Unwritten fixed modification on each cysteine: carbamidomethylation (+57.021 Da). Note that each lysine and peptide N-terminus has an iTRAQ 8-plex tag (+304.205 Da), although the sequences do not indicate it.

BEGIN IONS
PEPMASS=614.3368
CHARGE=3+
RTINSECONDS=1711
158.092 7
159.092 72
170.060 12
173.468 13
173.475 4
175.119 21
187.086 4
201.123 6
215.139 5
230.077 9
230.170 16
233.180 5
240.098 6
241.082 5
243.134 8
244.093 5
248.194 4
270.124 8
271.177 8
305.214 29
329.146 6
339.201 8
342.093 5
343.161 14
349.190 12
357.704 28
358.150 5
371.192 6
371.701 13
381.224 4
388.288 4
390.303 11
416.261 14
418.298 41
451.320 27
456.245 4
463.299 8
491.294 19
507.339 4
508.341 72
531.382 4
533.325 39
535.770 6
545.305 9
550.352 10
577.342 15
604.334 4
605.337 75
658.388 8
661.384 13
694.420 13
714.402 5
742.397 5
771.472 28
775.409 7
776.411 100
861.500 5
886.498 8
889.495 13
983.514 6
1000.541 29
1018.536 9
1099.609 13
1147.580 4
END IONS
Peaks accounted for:
175.12	y1 +R
416.26	y3 +QI
545.31	y4 +E
658.39	y5 +I
771.47	y6 +L
886.50	y7 +D
1000.54	y8 +N
1099.61	y9 +V
491.29	b1 +W
605.34	b2 +N
742.40	b3 +H
371.70	b3 2+
535.77	b6 2+ +VND
158.09	y1-NH3
271.18	y2-NH3
983.51	y8-NH3
463.30	a1
577.34	a2
714.40	a3
329.15	VND internal
343.16	NDL internal
371.19	IEQ internal
456.25	NDLI internal
159.09	Imm-W
305.21	whole tag
First choice: WNHVNDLIEQIR (prob. 99%)
Modifications: only the fixed ones
Matched intensity: 44%
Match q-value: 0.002
Protein's organism: Saccharomyces cerevisiae

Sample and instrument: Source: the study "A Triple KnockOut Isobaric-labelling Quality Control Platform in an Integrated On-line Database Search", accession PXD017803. The sample under study is from Saccharomyces cerevisiae. Cleavage enzyme: trypsin. The spectra were recorded with HCD fragmentation.